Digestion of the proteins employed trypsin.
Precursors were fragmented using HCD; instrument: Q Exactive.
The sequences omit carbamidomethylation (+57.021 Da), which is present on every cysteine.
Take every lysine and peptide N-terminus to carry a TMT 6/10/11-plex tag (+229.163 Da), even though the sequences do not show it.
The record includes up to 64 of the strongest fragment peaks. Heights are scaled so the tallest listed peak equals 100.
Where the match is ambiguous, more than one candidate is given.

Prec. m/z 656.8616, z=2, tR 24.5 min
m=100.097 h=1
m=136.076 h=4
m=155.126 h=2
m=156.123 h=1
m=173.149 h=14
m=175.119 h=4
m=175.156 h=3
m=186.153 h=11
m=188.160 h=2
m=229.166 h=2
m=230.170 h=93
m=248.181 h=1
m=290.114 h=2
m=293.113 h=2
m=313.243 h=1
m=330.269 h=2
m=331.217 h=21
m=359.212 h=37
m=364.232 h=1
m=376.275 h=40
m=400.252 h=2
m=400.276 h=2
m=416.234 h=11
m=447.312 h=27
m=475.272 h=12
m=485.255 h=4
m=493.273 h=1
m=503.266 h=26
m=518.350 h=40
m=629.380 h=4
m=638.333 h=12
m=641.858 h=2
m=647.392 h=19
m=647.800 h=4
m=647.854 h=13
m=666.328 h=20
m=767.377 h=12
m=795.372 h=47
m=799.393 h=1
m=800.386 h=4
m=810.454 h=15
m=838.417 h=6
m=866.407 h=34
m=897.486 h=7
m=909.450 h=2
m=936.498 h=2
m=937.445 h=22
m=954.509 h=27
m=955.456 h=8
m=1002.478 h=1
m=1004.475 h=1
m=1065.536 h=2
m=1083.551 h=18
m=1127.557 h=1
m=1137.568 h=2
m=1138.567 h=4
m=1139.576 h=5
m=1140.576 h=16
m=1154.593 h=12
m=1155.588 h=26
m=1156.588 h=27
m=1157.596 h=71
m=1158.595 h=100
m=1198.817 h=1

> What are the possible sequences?
EGSYEAAK
Probability correct: 99%
Runners-up: none in contention

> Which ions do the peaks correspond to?
376.275 is y1, 447.312 is y2, 518.350 is y3, 647.392 is y4, 810.454 is y5, 897.486 is y6, 954.509 is y7, 359.212 is b1, 416.234 is b2, 503.266 is b3, 666.328 is b4, 795.372 is b5, 866.407 is b6, 937.445 is b7, 629.380 is y4-H2O, 936.498 is y7-H2O, 485.255 is b3-H2O, 331.217 is a1, 475.272 is a3, 638.333 is a4, 767.377 is a5, 838.417 is a6, 909.450 is a7, 647.854 is precursor-H2O++, 293.113 is internal YE, 136.076 is imm Y, 230.170 is tag ion

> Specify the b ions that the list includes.
b1, b2, b3, b4, b5, b6 and b7.